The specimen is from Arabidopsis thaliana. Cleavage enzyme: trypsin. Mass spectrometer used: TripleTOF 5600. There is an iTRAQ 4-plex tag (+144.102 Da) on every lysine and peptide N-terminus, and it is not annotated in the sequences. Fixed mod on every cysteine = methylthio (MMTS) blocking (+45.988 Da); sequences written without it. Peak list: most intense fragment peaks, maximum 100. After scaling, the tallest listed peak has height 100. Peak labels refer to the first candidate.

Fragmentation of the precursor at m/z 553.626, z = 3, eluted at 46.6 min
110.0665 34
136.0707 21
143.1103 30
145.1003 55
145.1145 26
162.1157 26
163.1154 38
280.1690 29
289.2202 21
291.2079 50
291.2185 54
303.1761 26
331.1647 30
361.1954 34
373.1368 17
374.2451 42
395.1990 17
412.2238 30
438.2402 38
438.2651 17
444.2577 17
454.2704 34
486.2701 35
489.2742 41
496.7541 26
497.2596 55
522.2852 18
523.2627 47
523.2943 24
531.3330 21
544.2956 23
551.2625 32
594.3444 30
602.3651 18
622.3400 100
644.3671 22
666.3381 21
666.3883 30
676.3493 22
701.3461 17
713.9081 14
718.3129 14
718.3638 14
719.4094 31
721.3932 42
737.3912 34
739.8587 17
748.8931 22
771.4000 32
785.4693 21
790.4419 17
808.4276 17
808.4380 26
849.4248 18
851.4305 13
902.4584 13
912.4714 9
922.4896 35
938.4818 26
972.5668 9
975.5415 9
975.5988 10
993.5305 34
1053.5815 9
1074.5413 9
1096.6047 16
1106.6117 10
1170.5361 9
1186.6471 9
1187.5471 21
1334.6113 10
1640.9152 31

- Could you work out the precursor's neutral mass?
  1657.856 Da, found by subtracting 1.00728 from the m/z and multiplying the difference by 3.

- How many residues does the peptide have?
  Length: 12 residues.

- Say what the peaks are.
  291.22,y1
395.20,b2
523.26,b3
602.37,y4-CH4SO
622.34,b4
676.35,y11(2+)
721.39,b5
737.39,y5
808.43,b6
851.43,y6
922.49,b7
938.48,y7
993.53,b8
1106.61,b9

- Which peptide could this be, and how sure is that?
  - YSQVVSNALDM[+15.9949]K: secure, 99%

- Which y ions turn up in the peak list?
  y1, y5, y6, y7 and y11.